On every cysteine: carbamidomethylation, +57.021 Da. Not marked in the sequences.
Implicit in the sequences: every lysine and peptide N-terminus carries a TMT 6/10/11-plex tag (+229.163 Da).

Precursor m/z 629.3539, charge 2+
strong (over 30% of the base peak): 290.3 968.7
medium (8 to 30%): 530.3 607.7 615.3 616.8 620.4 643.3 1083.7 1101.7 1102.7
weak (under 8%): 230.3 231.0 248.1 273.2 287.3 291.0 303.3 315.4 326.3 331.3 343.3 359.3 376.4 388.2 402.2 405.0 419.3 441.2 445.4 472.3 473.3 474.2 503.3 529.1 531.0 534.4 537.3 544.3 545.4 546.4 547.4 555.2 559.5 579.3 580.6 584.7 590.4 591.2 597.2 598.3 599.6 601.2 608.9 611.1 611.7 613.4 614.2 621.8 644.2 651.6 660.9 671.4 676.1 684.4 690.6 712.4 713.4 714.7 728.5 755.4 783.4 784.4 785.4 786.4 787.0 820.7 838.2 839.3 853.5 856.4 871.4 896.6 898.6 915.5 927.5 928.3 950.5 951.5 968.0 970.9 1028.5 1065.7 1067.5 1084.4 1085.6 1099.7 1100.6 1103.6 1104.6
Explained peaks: y2-NH3 (273.2), y2 (290.3), b1 (331.3), b2 (402.2), b3 (530.3), y5-H2O (597.2), y5-NH3 (598.3), y5 (615.3), parent-H2O(2+) (620.4), b4 (643.3), b4 isotope (644.2), y6 (728.5), b6 (853.5), y7 (856.4), y8 (927.5), y8 isotope (928.3), b7 (968.7), b8 (1083.7)
Proposed sequence: TAQLPLDDR
Chance of being right: 0.99
Modified residues: only the fixed ones; Chemical formula: C51[13C]4H93N14[15N]O18; Calculated monoisotopic mass: 1256.6928 Da; Precursor mass error: +0.4 ppm; Bonds covered: 7 of 8; Protein match: bleomycin hydrolase (PAPYR_1056, A0ABQ8UWC1); Taxon: Paratrimastix pyriformis; Stretches of unproven order: P5-L6

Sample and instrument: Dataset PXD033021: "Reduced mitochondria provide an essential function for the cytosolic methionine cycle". Species sampled: Paratrimastix pyriformis. Recorded for this sample: material: cells; tmt channels: differential centrifugation subcellular fractions (LOPIT). The protease here was trypsin. The fragmentation method was CID, and the measurements were made on Orbitrap Fusion. The fragment scans are low resolution (about ±0.5 m/z).